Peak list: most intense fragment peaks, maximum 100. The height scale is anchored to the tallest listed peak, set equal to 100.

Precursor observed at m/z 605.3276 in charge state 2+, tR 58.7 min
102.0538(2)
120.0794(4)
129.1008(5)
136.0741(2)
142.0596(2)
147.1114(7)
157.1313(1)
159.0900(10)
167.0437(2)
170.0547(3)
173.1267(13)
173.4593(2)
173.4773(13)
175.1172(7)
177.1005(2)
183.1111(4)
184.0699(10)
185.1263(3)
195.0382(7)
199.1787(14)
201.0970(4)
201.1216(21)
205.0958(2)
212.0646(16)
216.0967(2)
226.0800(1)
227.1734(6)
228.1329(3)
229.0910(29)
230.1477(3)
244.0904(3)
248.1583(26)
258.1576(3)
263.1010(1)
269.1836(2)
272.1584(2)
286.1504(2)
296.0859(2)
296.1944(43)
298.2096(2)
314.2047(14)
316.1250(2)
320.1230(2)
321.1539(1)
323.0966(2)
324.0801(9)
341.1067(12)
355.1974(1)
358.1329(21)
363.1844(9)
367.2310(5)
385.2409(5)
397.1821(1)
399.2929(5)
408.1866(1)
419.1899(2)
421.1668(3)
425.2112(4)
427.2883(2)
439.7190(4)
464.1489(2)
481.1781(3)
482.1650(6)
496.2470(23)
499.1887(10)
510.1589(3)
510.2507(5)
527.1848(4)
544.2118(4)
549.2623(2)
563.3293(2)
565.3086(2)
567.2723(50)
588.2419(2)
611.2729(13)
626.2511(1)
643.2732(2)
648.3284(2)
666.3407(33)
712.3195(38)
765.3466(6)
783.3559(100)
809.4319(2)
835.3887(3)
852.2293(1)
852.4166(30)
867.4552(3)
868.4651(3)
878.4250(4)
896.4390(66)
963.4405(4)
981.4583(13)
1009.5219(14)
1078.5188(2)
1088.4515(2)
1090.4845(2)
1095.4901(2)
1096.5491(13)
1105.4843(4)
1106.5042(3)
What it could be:
#1 LSIIATDASYR	very strong, 99%
Modified residues: none | Elemental formula: C53H88N14O18 | Monoisotopic mass: 1208.6401 Da | Precursor error: +0.5 ppm | From protein: Tryptophan 2,3-dioxygenase (TDO2, A0A498NRY6) | Position in protein: 472-482 | Protein's organism: Labeo rohita | Precursor neutral mass: 1208.641 Da
Ion assignments:
136.0741: Y immonium
157.1313: internal IA-CO
173.1267: a2
175.1172: y1
183.1111: b2-H2O
185.1263: internal IA
199.1787: internal II-CO
201.1216: b2
227.1734: internal II
296.1944: b3-H2O
298.2096: internal IIA
314.2047: b3
321.1539: y2-NH3
385.2409: internal SIIA
399.2929: a4
408.1866: y3-NH3
425.2112: y3
427.2883: b4
439.7190: y8-H2O(2+)
496.2470: y4
611.2729: y5
712.3195: y6
765.3466: y7-H2O
783.3559: y7
878.4250: y8-H2O
896.4390: y8
1009.5219: y9
1096.5491: y10
Probably co-isolated: NNEWVGFDTK (2+, m/z 605.28): y1 147.1114, b2 229.0910, y2 248.1583, b3 358.1329, y3 363.1844, y4 510.2507, b4 544.2118, y5 567.2723, b5 643.2732, y6 666.3407, y7 852.4166, y8 981.4583

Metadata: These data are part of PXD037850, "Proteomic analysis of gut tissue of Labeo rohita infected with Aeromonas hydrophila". The material is from Labeo rohita. Conditions of this sample: material: intestine tissue; treatment: vehicle (PBS injection); time: 48 hours post infection. Protease: trypsin. Instrument: Orbitrap Fusion; fragmentation: HCD.